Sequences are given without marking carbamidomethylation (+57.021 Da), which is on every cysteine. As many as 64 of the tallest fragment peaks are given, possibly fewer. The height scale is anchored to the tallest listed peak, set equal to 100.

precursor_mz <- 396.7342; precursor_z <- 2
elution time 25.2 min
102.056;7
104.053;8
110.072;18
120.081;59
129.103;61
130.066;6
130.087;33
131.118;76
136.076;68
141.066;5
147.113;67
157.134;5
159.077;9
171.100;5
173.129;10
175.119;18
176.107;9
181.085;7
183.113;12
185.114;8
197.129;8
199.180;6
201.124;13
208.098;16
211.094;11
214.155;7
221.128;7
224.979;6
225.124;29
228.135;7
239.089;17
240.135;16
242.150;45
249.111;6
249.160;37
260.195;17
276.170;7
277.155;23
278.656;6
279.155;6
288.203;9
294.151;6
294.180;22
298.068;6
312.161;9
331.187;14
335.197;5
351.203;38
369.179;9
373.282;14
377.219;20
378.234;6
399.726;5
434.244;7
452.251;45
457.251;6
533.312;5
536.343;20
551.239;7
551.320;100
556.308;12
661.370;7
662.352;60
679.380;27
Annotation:
147.11 y1
294.18 y2
351.20 y3
452.25 y4
551.32 y5
679.38 y6
242.15 b2
129.10 y1-H2O
130.09 y1-NH3
276.17 y2-H2O
277.16 y2-NH3
434.24 y4-H2O
533.31 y5-H2O
661.37 y6-H2O
662.35 y6-NH3
331.19 y6-H2O++
225.12 b2-NH3
214.16 a2
141.07 int TG-H2O
159.08 int TG
173.13 int VT-CO
183.11 int VT-H2O
201.12 int VT
228.14 int QV
120.08 imm. F
Top hit: LQVTGFK (very strong, 99%)
Mods: none
Formula: C37H61N9O10
Precursor mass error: -0.4 ppm
Intensity explained: 57%
Bonds covered: 6 of 6
From protein: Microfibril-associated glycoprotein 4 (LOC106596262, A0ABM3EG48)
Location: 129-135
Organism: Salmo salar
Neutral mass: 791.454 Da
Stretches of unproven order: none

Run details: Sample source (organism): Salmo salar. Conditions of this sample: material: blood serum. Protein cleavage by trypsin. Recorded with HCD fragmentation (instrument: Q Exactive).